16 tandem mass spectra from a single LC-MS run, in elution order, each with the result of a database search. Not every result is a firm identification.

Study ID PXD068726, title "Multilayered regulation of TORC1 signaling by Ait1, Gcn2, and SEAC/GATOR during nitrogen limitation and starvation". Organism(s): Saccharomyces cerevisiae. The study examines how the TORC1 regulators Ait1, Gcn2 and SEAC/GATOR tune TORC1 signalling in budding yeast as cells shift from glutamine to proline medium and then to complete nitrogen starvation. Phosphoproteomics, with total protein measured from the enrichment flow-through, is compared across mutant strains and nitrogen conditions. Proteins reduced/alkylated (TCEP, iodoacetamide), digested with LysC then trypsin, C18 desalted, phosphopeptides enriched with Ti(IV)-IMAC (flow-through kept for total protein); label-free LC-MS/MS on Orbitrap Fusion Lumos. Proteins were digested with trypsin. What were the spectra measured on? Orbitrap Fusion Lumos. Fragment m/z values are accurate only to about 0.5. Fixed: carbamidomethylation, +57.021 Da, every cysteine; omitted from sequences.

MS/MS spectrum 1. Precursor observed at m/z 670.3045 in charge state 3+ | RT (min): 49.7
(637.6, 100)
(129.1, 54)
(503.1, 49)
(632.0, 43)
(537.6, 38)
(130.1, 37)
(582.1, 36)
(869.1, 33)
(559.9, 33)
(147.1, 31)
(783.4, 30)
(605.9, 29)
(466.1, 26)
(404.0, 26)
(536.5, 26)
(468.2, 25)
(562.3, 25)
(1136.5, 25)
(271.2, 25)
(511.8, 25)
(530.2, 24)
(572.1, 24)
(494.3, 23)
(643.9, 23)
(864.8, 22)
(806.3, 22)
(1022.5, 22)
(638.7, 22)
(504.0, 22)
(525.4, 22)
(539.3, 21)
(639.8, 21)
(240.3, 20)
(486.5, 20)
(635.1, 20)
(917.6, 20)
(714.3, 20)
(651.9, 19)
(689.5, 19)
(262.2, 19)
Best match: RNS(ph)YISANSEEERGSTK picked at isotope +1 75%; RNSY(ph)ISANSEEERGSTK picked at isotope +1 10%; RNSYIS(ph)ANSEEERGSTK picked at isotope +1 5%
Positional isomers that this scan does not fully resolve.
Peak labels, taking the likeliest candidate:
637.6 parent-H3PO4^3
129.1 a(1) or y(1)-H2O
537.6 b(9)^2
869.1 y(15)^2
559.9 y(10)-H2O^2
147.1 y(1)
783.4 b(6)-H2O
404.0 y(7)^2
468.2 y(8)^2
1136.5 y(10)
271.2 b(2)
511.8 y(9)^2
806.3 y(7)
1022.5 y(9)
917.6 y(16)-H2O^2 or y(8)-H2O
714.3 b(5)

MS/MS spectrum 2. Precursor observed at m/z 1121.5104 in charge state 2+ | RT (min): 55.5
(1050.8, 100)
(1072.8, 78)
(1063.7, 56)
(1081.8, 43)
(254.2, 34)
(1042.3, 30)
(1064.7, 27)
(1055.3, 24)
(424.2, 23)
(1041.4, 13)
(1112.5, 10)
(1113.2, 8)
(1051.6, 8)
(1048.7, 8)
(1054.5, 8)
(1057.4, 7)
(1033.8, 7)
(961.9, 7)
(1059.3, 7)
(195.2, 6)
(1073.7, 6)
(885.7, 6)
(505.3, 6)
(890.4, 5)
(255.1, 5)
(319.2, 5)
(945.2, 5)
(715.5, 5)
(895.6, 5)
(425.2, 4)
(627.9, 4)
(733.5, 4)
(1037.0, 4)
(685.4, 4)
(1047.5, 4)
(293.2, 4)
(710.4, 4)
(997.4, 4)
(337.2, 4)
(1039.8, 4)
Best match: RPTS(ph)PSISGSGSGGNSPSSSAGAR picked at isotope +1 50%; RPTSPSISGSGS(ph)GGNSPSSSAGAR picked at isotope +1 5%; RPTSPSISGS(ph)GSGGNSPSSSAGAR picked at isotope +1 5%; RPT(ph)SPSISGSGSGGNSPSSSAGAR picked at isotope +1 5%
Positional isomers that this scan does not fully resolve.
Peak labels, taking the likeliest candidate:
1050.8 b(10)
254.2 b(2)
424.2 b(4)-H3PO4
1051.6 b(10) M+1
885.7 b(20)-H3PO4^2
505.3 b(4)-NH3
425.2 b(4)-H3PO4 M+1
1047.5 y(12)
337.2 b(3)-H2O

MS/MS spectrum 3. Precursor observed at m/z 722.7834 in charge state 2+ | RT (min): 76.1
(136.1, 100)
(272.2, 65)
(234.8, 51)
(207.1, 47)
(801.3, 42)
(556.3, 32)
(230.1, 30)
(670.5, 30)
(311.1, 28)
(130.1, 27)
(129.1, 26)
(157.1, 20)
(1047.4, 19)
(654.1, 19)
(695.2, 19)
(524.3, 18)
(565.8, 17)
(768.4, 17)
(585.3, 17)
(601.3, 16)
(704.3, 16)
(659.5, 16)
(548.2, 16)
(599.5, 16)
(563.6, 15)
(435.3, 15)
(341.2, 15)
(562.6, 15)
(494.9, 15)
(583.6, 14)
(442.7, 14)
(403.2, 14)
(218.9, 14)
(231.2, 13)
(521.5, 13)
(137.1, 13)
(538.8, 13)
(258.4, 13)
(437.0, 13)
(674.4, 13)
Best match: YAYM(ox)MNSQS(ph)PR picked at isotope +1 85%
Bonds covered: 4 of 10; Residues the ladder does not order: Y1-A2, Y3-M5, S7-S9, P10-R11
Peak labels:
272.2 y(2)
234.8 b(2)
207.1 a(2)
801.3 y(7)-H3PO4
556.3 y(5)-H3PO4 or y(9)-H3PO4^2
670.5 y(6)-H3PO4
157.1 y(1)-H2O
654.1 y(5)
768.4 y(6)
341.2 y(3)-H3PO4

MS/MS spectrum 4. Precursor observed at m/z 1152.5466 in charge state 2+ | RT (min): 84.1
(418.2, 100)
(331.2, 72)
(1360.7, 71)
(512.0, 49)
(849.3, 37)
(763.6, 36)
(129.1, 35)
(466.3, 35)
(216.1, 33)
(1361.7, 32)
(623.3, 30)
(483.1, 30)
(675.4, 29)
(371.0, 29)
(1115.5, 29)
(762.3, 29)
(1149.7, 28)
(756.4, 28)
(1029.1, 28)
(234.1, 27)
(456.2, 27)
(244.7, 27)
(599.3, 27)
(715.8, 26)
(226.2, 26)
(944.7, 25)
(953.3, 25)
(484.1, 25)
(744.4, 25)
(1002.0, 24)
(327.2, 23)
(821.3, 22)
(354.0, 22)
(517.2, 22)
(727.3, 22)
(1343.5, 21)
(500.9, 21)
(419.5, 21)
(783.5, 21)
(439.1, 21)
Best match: NTN(deam)GISLDQPNDNASSSAVSPSK 90%
Precursor mass error: +11.9 ppm; Bonds covered: 9 of 22; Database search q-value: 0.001; Residues the ladder does not order: N1-T2, N3-Q9, P10-N11, D12-A14, S17-A18, S20-P21, S22-K23
Peak labels:
418.2 y(4)
331.2 y(3) or b(3)
1360.7 y(14)
849.3 y(9)
129.1 y(1)-H2O
216.1 b(2)
1361.7 y(14) M+1
623.3 y(13)-H2O^2
483.1 b(5)-H2O
675.4 y(7)
371.0 b(4)-NH3
762.3 y(8)
1149.7 y(12)
234.1 y(2)
944.7 b(9)
744.4 y(8)-H2O
517.2 y(5)
1343.5 y(14)-NH3

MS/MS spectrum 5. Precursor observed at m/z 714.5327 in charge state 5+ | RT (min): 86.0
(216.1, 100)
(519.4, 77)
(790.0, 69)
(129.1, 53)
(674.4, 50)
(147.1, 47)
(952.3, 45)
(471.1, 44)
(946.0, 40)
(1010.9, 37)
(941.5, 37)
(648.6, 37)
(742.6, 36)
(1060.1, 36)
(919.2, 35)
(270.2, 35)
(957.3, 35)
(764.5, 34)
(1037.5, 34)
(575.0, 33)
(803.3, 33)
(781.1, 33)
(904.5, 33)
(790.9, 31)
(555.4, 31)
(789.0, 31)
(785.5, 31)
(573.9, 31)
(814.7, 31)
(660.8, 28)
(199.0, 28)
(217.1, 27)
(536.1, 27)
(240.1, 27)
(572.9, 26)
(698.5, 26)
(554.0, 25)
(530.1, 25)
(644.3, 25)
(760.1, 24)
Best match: TNVTSVLDDRSEHLSS(ph)HDVDNEPHDNSINIK picked at isotope +1 25%; TNVTS(ph)VLDDRSEHLSSHDVDNEPHDNSINIK picked at isotope +1 20%; TNVTSVLDDRSEHLS(ph)SHDVDNEPHDNSINIK picked at isotope +1 20%; TNVT(ph)SVLDDRSEHLSSHDVDNEPHDNSINIK picked at isotope +1 15%
Positional isomers that this scan does not fully resolve.
Peak labels, taking the likeliest candidate:
216.1 b(2)
519.4 y(9)^2
129.1 y(1)-H2O
147.1 y(1)
957.3 y(16)^2
1037.5 y(9)
803.3 y(7)
199.0 b(2)-NH3
698.5 y(12)^2

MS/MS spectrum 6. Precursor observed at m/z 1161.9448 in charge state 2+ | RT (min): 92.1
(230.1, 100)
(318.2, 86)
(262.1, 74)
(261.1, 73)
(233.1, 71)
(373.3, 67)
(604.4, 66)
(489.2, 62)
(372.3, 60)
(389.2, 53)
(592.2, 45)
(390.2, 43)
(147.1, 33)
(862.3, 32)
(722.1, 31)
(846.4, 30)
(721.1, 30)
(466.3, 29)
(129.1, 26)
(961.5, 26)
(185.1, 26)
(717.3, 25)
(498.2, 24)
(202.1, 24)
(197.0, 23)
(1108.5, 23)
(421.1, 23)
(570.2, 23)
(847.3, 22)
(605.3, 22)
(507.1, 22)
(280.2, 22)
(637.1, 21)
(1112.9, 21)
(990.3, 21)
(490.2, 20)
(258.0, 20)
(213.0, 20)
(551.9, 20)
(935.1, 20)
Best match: DNVGNSSDT(ph)EDM(ox)DEIDVQDK picked at isotope +1 50%; DNVGNSS(ph)DTEDM(ox)DEIDVQDK picked at isotope +1 35%; DNVGNS(ph)SDTEDM(ox)DEIDVQDK picked at isotope +1 15%
Positional isomers that this scan does not fully resolve.
Peak labels, taking the likeliest candidate:
230.1 b(2)
262.1 y(2)
604.4 y(5)
489.2 y(4)
390.2 y(3)
147.1 y(1)
846.4 y(7)
129.1 y(1)-H2O
961.5 y(8)
717.3 y(6)
202.1 a(2)
1108.5 y(9)
570.2 b(6)-NH3
605.3 y(5) M+1
1112.9 parent-H3PO4^2
490.2 y(4) M+1
213.0 b(2)-NH3

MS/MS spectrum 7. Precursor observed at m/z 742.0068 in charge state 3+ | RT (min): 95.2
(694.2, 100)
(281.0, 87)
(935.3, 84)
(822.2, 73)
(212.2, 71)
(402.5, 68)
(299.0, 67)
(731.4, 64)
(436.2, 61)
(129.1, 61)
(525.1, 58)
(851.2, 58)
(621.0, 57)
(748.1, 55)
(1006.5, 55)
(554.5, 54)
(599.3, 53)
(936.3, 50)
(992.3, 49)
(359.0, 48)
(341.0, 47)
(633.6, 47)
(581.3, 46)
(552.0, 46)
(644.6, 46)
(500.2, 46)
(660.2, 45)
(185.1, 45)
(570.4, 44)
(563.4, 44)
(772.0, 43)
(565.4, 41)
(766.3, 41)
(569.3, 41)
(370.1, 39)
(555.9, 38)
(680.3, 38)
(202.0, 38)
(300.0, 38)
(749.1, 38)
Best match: NTSS(ph)PPISPNAAAIQEEDSSK picked at isotope +1 40%; NTSSPPIS(ph)PNAAAIQEEDSSK picked at isotope +1 30%; NT(ph)SSPPISPNAAAIQEEDSSK picked at isotope +1 10%; NTS(ph)SPPISPNAAAIQEEDSSK picked at isotope +1 5%
Positional isomers that this scan does not fully resolve.
Peak labels, taking the likeliest candidate:
694.2 y(6)
935.3 y(8)
822.2 y(7)
436.2 y(4)
129.1 y(1)-H2O
1006.5 y(9)
936.3 y(8) M+1
644.6 b(13)^2
680.3 y(13)^2

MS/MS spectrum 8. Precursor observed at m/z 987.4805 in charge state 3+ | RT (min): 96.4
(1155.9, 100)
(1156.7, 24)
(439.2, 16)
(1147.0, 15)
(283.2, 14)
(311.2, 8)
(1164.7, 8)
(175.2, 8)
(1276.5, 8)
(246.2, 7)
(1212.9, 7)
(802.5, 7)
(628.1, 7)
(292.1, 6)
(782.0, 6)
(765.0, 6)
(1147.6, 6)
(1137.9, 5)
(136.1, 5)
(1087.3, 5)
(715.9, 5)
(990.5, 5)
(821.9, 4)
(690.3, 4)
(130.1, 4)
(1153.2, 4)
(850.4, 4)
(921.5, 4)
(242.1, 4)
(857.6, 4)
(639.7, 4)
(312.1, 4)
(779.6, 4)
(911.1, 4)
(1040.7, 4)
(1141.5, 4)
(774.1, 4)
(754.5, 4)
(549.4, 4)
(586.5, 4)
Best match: FYQIPGTHRPSSAISSSNESSSLLS(ph)AR picked at isotope +1 25%; FYQIPGTHRPSSAISSSNESSS(ph)LLSAR picked at isotope +1 15%; FYQIPGTHRPSSAISSSNESS(ph)SLLSAR picked at isotope +1 10%; FYQIPGTHRPSSAISSSNES(ph)SSLLSAR picked at isotope +1 5%
Positional isomers that this scan does not fully resolve.
Peak labels, taking the likeliest candidate:
1155.9 y(22)^2
439.2 b(3)
1147.0 y(22)-H2O^2
283.2 a(2)
311.2 b(2)
175.2 y(1)
1276.5 y(25)-H3PO4^2
246.2 y(2)
802.5 y(8)-H3PO4
136.1 imm(Y)
821.9 b(15)^2
921.5 y(18)-H2O^2

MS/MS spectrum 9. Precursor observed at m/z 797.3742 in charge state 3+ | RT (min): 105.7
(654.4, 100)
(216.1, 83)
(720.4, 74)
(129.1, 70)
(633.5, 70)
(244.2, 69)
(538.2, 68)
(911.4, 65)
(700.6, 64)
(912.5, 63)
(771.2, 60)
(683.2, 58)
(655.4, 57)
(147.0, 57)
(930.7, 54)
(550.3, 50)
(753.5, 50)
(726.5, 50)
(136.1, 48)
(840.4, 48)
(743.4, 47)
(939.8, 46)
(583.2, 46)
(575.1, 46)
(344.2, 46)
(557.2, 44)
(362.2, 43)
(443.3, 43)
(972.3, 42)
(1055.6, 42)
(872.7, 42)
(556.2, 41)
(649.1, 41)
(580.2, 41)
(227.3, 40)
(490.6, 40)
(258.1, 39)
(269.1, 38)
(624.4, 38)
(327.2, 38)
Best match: NTAGVLTSSN(deam)GNFATNSVAAS(ph)TPK 70%; NTAGVLTSSNGN(deam)FATNSVAAS(ph)TPK 15%
Peak labels, taking the likeliest candidate:
654.4 y(6)
216.1 b(2)
129.1 y(1)-H2O
244.2 y(2)
147.0 y(1)
753.5 y(7)
840.4 y(8)
583.2 y(5)
344.2 b(4)
443.3 b(5)
1055.6 y(10)
556.2 b(6) or y(6)-H3PO4

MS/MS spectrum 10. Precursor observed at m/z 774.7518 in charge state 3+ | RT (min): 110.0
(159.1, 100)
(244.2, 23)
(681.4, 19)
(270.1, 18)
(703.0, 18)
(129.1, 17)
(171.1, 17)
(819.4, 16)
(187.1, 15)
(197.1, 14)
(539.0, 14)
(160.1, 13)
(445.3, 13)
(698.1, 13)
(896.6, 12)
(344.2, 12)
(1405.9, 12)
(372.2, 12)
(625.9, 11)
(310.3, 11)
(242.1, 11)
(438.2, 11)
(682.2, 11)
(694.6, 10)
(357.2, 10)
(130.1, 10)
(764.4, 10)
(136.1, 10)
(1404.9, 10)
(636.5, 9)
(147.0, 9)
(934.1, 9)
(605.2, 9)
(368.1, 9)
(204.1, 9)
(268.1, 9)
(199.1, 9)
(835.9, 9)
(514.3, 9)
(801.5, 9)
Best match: SVTS(ph)PTYTPVALQNTPVLKPK picked at isotope +1 45%; SVT(ph)SPTYTPVALQNTPVLKPK picked at isotope +1 30%; S(ph)VTSPTYTPVALQNTPVLKPK picked at isotope +1 10%
Positional isomers that this scan does not fully resolve.
Peak labels, taking the likeliest candidate:
159.1 a(2)
244.2 y(2)
681.4 y(6)
270.1 b(3)-H2O
703.0 y(13)^2
129.1 y(1)-H2O
819.4 b(8)-H3PO4
187.1 b(2)
896.6 y(8)
372.2 y(3)
357.2 b(4)-H3PO4
136.1 imm(Y)
1404.9 y(13)
147.0 y(1)
934.1 y(17)^2
605.2 y(11)^2

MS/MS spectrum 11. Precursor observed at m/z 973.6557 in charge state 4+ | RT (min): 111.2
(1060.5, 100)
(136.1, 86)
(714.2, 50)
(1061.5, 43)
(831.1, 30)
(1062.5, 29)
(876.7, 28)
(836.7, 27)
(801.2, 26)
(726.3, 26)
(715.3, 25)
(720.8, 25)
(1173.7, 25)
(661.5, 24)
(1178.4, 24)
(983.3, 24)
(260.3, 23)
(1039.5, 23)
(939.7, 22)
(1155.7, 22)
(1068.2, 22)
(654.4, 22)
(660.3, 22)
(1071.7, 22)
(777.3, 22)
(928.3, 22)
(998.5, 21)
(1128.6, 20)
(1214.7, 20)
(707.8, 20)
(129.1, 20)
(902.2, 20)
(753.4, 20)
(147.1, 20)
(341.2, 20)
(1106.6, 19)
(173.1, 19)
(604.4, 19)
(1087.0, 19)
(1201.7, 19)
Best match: EAEHMNDRS(ph)SSKSQDDDYYVS(ph)LLSPNEEEDIK picked at isotope +1 5%; EAEHMNDRSSSKS(ph)QDDDYYVS(ph)LLSPNEEEDIK picked at isotope +1 5%; EAEHMNDRSS(ph)SKSQDDDYYVS(ph)LLSPNEEEDIK picked at isotope +1 5%; EAEHMNDRSSS(ph)KSQDDDYYVS(ph)LLSPNEEEDIK picked at isotope +1 5%
Positional isomers that this scan does not fully resolve.
Peak labels, taking the likeliest candidate:
1060.5 y(9)
136.1 imm(Y)
1061.5 y(9) M+1
876.7 y(7)
726.3 b(18)^3
1173.7 y(10)
983.3 b(8)
260.3 y(2)
1039.5 b(18)-H3PO4^2
1155.7 y(10)-H2O
129.1 y(1)-H2O
147.1 y(1)
173.1 a(2)
1087.0 b(27)^3

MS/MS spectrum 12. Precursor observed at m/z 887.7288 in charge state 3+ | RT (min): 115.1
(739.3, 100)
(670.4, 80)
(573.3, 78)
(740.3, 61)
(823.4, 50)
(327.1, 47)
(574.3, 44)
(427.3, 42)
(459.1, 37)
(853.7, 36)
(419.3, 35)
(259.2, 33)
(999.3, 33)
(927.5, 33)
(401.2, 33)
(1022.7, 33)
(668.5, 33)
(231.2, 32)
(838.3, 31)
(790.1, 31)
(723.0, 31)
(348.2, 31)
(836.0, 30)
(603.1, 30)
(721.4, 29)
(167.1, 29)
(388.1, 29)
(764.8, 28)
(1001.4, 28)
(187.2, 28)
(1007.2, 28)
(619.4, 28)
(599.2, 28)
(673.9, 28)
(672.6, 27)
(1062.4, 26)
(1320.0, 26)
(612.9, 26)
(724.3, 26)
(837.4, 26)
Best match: EEFAAAPNDTSSGTNAM(ox)LPS(ph)PESLK picked at isotope +1 85%; EEFAAAPNDTSSGTNAM(ox)LPSPES(ph)LK picked at isotope +1 5%
Positional isomers that this scan does not fully resolve.
Bonds covered: 5 of 24; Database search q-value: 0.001; Residues the ladder does not order: F3-A6, P7-S11, S12-L18, P19-S20, P21-K25
Peak labels, taking the likeliest candidate:
739.3 y(7)-H3PO4
573.3 y(5)
419.3 y(7)^2
259.2 b(2)
231.2 a(2)
388.1 b(3)-H2O
764.8 y(14)^2
619.4 b(6)
837.4 y(7)

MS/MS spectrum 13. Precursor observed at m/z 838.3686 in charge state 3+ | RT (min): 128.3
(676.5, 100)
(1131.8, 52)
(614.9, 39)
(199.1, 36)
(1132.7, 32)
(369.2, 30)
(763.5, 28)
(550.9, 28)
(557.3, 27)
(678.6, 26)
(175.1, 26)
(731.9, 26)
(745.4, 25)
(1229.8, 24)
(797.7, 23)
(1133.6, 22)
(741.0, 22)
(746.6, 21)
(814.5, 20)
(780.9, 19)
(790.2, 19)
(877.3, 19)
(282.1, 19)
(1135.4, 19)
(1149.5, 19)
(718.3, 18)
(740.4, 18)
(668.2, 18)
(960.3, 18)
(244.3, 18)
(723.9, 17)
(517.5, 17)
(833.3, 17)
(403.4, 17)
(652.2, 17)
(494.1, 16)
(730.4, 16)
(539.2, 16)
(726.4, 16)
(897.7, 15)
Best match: GDNSSENEVS(ph)AIPTTS(ph)SPPLPPR picked at isotope +1 20%; GDNSSENEVS(ph)AIPTTSS(ph)PPLPPR picked at isotope +1 20%; GDNSSENEVS(ph)AIPTT(ph)SSPPLPPR picked at isotope +1 10%; GDNSSENEVS(ph)AIPT(ph)TSSPPLPPR picked at isotope +1 10%
Positional isomers that this scan does not fully resolve.
Peak labels, taking the likeliest candidate:
676.5 y(6)
614.9 y(11)^2
369.2 y(3)
763.5 y(7)
175.1 y(1)
1229.8 y(11)
833.3 b(8)

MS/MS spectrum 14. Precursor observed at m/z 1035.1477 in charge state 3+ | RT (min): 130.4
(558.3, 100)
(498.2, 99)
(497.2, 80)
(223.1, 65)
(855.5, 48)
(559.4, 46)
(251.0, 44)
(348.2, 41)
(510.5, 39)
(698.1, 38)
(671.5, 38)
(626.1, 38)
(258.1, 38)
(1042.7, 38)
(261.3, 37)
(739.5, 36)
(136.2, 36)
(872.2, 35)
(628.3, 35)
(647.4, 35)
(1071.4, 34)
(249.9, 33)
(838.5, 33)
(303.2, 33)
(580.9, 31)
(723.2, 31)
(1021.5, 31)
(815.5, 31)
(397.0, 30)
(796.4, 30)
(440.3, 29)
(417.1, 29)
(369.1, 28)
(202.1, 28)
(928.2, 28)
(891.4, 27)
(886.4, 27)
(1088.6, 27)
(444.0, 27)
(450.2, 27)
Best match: SYMSGFFTGGNS(ph)PM(ox)INNLSDSKLPISNK picked at isotope +1 80%
Peak labels:
558.3 y(5)
223.1 a(2)
559.4 y(5) M+1
251.0 b(2)
348.2 y(3)
671.5 y(6)
1042.7 b(19)-H2O^2 or y(20)-H3PO4^2
261.3 y(2)
136.2 imm(Y)
886.4 y(8)
1088.6 y(10)
444.0 y(8)^2

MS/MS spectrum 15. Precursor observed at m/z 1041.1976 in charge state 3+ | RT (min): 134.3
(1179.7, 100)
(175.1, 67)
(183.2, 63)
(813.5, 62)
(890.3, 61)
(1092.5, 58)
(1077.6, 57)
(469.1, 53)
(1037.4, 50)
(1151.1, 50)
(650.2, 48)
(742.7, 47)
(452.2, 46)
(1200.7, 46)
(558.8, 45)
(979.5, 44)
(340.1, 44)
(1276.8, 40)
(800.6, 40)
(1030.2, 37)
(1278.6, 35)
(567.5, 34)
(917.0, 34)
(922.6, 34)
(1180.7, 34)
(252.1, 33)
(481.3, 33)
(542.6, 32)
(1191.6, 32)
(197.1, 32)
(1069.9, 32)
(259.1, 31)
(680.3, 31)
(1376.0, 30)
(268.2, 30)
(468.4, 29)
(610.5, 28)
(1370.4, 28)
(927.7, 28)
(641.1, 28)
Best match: GGLS(ph)PGKSELAPIEESPIVSTTPLIYNDR picked at isotope +1 55%; GGLSPGKS(ph)ELAPIEESPIVSTTPLIYNDR picked at isotope +1 25%; GGLSPGKSELAPIEES(ph)PIVSTTPLIYNDR picked at isotope +1 10%
Positional isomers that this scan does not fully resolve.
Peak labels, taking the likeliest candidate:
1179.7 y(10)
175.1 y(1)
890.3 y(7)
1092.5 y(9)
1077.6 b(11)
979.5 b(11)-H3PO4
1278.6 y(11)
1180.7 y(10) M+1
680.3 y(5)

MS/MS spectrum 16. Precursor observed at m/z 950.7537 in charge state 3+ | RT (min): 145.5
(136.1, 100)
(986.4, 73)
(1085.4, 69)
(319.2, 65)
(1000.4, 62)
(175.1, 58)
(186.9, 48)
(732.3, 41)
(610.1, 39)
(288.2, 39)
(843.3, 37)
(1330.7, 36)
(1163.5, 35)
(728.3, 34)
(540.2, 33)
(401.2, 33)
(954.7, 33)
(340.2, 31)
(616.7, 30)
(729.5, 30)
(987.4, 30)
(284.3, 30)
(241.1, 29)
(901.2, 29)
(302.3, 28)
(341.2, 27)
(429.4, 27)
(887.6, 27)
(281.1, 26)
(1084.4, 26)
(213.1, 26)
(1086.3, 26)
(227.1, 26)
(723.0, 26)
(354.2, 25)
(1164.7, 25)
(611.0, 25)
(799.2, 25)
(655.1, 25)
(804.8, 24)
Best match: TGLNGDDPDDYYLNLNQDEES(ph)LLR picked at isotope +1 90%
Bonds covered: 5 of 23; Residues the ladder does not order: T1-D10, Y12-S21
Peak labels:
136.1 imm(Y)
1000.4 b(10)
175.1 y(1)
288.2 y(2)
1163.5 b(11)
401.2 y(3)